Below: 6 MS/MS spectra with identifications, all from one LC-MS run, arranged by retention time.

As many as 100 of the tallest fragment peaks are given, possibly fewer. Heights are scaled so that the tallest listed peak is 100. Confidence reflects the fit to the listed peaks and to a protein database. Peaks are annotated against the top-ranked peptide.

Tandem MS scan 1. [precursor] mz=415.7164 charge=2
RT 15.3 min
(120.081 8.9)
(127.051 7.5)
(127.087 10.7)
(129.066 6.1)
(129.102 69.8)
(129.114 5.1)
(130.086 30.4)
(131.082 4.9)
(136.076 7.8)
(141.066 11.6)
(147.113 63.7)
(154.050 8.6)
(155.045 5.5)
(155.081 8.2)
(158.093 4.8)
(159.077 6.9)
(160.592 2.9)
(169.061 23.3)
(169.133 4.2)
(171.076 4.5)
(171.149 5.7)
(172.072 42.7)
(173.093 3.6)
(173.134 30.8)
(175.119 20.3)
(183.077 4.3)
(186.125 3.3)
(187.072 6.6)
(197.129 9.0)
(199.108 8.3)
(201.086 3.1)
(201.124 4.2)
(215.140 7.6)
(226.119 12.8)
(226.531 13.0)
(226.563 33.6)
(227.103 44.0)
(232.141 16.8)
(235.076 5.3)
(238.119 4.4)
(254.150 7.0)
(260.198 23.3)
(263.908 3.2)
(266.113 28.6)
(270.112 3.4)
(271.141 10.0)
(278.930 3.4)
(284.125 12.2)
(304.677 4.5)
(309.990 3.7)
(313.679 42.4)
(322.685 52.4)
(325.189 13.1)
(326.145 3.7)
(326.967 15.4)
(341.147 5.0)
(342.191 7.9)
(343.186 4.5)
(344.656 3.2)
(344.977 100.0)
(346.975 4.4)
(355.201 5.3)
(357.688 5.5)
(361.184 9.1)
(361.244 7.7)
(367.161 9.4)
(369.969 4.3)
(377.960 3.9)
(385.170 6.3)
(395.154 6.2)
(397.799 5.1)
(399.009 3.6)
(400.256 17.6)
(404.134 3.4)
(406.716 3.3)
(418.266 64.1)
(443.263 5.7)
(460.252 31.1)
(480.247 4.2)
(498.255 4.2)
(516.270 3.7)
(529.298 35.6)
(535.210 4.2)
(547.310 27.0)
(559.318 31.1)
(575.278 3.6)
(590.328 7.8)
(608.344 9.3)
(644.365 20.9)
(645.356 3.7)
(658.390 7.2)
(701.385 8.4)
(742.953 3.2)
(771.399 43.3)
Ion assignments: 129.102 [y1-H2O] | 418.266 [y4] | 147.113 [y1] | 322.685 [y6(2+)] | 313.679 [y6-H2O(2+)] | 529.298 [y5-H2O] | 130.086 [y1-NH3] | 266.113 [b3-H2O] | 547.310 [y5] | 260.198 [y2] | 169.061 [b2-H2O] | 644.365 [y6] | 400.256 [y4-H2O] | 284.125 [b3] | 701.385 [y7] | 342.191 [y7-H2O(2+)] | 361.244 [y3] | 159.077 [a2] | 187.072 [b2] | 385.170 [internal PEGT] | 395.154 [b4-H2O] | 341.147 [internal GPEG] | 498.255 [internal PEGTL] | 201.124 [y4-NH3(2+)] | 406.716 [precursor-H2O(2+)]
Sequence: EGPEGTLK
Conf.: confident
Chemical formula: C35H59N9O14
Neutral mass: 829.418 Da
Looks chimeric with: GNVVVEGR (2+), giving 172.072 [b2] | 175.119 [y1] | 232.141 [y2] | 271.141 [b3] | 361.184 [y3] | 460.252 [y4] | 559.318 [y5] | 658.390 [y6]

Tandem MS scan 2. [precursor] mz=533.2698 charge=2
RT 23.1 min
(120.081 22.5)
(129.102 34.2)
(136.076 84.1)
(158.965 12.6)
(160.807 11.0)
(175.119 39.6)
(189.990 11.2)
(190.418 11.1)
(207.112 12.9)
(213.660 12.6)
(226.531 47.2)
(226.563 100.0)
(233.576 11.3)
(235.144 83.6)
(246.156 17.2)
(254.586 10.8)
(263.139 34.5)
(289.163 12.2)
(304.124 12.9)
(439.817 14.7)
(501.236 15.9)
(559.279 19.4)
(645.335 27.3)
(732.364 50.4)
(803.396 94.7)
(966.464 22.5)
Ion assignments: 803.396 [y8] | 136.076 [imm Y] | 235.144 [a2] | 732.364 [y7] | 175.119 [y1] | 263.139 [b2] | 645.335 [y6] | 966.464 [y9] | 289.163 [y2]
Sequence: VYASLGGENR
Conf.: confident
Chemical formula: C45H72N14O16
Neutral mass: 1064.525 Da

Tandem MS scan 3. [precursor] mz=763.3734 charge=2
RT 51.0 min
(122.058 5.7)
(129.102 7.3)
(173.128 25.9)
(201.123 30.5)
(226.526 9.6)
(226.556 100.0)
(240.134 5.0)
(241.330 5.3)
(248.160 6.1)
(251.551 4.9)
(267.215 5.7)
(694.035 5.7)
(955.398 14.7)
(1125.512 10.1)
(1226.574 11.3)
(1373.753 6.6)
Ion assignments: 201.123 [b2] | 173.128 [a2] | 955.398 [y8] | 1125.512 [y10] | 129.102 [y1-H2O] | 248.160 [y2]
Sequence: TVVTGLNSDDFETK
Conf.: probable
Chemical formula: C65H104N16O26
Neutral mass: 1524.732 Da

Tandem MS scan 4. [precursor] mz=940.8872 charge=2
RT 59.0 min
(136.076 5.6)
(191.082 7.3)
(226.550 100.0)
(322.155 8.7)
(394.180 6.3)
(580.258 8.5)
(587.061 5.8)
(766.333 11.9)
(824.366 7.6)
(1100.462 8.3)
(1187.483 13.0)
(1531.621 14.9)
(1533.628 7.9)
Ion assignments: 1531.621 [y14] | 1187.483 [y10] | 766.333 [y6] | 322.155 [a2] | 580.258 [y5] | 1100.462 [y9] | 136.076 [imm Y]
Sequence: YWGSEASGNYWGSTC(cam)R
Conf.: probable
Chemical formula: C82H109N23O27S
Neutral mass: 1879.760 Da

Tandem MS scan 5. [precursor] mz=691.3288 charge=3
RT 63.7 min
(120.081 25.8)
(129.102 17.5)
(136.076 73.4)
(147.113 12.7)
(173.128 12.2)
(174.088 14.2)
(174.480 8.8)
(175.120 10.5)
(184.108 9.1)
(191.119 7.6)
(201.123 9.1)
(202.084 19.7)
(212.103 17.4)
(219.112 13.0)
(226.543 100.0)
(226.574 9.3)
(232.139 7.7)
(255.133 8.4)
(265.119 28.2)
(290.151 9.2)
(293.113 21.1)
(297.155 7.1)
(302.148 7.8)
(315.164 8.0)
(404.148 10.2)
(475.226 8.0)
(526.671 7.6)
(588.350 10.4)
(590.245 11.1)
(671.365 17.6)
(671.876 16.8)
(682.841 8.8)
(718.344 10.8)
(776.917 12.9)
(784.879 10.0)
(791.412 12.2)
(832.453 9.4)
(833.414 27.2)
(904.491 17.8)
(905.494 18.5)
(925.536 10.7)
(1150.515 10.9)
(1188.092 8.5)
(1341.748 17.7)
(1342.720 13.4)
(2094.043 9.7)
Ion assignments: 136.076 [imm Y] | 265.119 [a2] | 833.414 [y14(2+)] | 120.081 [imm F] | 293.113 [b2] | 590.245 [y5] | 718.344 [y6] | 175.120 [y1] | 784.879 [y13(2+)] | 682.841 [y11(2+)] | 475.226 [y4] | 302.148 [internal PGF] | 232.139 [y2]
Sequence: YENPGFYEQILKDNEGR
Conf.: confident
Chemical formula: C92H134N24O31
Neutral mass: 2070.965 Da

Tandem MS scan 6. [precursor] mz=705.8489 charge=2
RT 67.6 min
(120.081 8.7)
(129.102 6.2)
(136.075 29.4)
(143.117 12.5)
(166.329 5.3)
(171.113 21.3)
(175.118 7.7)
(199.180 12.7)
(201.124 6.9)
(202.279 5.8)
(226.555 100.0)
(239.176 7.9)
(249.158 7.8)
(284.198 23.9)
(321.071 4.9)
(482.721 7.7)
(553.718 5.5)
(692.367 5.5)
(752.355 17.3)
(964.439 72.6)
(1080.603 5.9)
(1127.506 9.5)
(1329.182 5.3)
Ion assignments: 964.439 [y8] | 136.075 [imm Y] | 284.198 [b3] | 171.113 [b2] | 752.355 [y6] | 143.117 [a2] | 1127.506 [y9] | 120.081 [imm F] | 482.721 [y8(2+)] | 175.118 [y1]
Sequence: GLLYPDTFAEER
Conf.: probable
Chemical formula: C64H95N15O21
Neutral mass: 1409.683 Da

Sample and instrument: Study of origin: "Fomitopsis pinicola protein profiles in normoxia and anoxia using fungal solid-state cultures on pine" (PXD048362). Taxonomy: Fomitopsis pinicola. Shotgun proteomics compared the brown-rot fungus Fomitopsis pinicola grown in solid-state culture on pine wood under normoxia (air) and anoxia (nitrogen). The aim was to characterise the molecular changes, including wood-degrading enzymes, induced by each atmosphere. Digestion protease: trypsin. Analysis was carried out on Orbitrap Exploris 480.